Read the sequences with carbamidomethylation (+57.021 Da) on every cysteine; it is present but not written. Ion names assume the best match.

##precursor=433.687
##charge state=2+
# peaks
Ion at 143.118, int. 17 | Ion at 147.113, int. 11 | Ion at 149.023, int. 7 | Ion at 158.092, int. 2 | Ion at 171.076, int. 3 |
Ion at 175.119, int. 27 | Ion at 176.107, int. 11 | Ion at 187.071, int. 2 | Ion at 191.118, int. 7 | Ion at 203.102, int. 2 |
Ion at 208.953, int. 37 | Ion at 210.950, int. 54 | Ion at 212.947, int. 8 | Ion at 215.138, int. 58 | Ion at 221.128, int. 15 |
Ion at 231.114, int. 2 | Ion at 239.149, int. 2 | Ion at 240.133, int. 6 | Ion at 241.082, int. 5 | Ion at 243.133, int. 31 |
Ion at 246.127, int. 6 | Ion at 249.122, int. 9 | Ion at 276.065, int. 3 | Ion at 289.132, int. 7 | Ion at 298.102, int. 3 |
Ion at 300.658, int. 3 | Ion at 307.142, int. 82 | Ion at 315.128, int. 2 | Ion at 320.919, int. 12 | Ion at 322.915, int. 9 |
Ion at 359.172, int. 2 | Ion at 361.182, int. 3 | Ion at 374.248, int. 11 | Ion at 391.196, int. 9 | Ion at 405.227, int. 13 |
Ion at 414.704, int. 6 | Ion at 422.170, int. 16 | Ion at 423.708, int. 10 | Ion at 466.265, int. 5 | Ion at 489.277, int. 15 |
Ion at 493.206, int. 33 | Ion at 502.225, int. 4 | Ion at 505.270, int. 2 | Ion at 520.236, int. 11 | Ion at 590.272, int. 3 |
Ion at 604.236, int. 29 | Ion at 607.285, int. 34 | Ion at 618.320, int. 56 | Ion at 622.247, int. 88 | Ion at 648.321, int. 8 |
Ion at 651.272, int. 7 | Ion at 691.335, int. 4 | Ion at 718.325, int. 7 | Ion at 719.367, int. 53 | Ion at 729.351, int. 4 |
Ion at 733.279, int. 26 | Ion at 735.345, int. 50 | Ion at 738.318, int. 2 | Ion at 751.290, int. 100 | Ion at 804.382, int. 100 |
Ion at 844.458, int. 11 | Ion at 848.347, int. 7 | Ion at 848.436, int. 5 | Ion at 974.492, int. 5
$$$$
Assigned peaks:
y1-NH3: 158.092
y1: 175.119
y3: 391.196
y4-H2O: 502.225
y4: 520.236
y5: 651.272
y6: 738.318
Proposed peptide: QSMESER
Chance of being right: 0.90
Matched intensity: 5%; Bonds covered: 5 of 6; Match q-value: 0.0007; Protein's organism: Homo sapiens; Neutral mass: 865.359 Da; Order taken from the database: S5-E6

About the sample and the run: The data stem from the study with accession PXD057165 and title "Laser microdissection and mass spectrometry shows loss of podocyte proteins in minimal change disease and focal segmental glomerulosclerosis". The material is from Homo sapiens. Sample conditions: material: kidney glomeruli (laser-microdissected, FFPE biopsy); clinical group: membranous nephropathy. Proteins were proteolysed with trypsin. Recorded on Q Exactive.